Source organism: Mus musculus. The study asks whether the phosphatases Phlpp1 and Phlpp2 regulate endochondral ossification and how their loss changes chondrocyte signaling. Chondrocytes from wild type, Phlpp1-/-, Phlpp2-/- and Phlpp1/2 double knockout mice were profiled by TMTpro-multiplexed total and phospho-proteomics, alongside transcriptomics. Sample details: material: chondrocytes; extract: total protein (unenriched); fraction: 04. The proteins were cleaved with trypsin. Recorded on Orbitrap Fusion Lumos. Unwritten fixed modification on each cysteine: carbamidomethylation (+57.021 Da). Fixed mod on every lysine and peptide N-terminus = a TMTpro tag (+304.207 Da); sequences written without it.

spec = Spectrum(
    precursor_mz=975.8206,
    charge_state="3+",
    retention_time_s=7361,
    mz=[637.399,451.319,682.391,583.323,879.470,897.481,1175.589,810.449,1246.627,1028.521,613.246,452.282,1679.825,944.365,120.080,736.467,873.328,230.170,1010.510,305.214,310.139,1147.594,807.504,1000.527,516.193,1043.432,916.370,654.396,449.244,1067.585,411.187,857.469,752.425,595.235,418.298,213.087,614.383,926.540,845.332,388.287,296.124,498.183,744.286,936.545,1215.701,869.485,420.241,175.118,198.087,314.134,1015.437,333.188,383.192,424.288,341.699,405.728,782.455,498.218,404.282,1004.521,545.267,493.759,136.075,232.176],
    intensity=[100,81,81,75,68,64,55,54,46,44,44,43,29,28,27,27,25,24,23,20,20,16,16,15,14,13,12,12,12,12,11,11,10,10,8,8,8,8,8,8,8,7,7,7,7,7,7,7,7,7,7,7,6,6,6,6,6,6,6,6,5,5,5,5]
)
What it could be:
- FMVQSMFAPPDTSDMEAVWK [99%]
Elemental formula: C120[13C]14H203N25[15N]4O37S3; Cleavages seen: 14 of 19; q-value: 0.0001; Protein match: Vesicle-associated membrane protein-associated protein B (Vapb, Q9QY76); Position in protein: 88-107; Species: Mus musculus
Ions assigned:
451.319 y1 +K
637.399 y2 +W
736.467 y3 +V
807.504 y4 +A
936.545 y5 +E
1067.585 y6 +M
1679.825 y12
452.282 b1 +F
583.323 b2 +M
682.391 b3 +V
810.449 b4 +Q
897.481 b5 +S
1028.521 b6 +M
1175.589 b7 +F
1246.627 b8 +A
879.470 b5-H2O
1010.510 b6-H2O
424.288 a1
654.396 a3
782.455 a4
869.485 a5
1000.527 a6
1147.594 a7
213.087 int PD
296.124 int PDT-H2O
310.139 int PPD
314.134 int PDT
411.187 int PPDT
498.218 int PPDTS
516.193 int PDTSD
613.246 int PPDTSD
120.080 immonium F
305.214 whole tag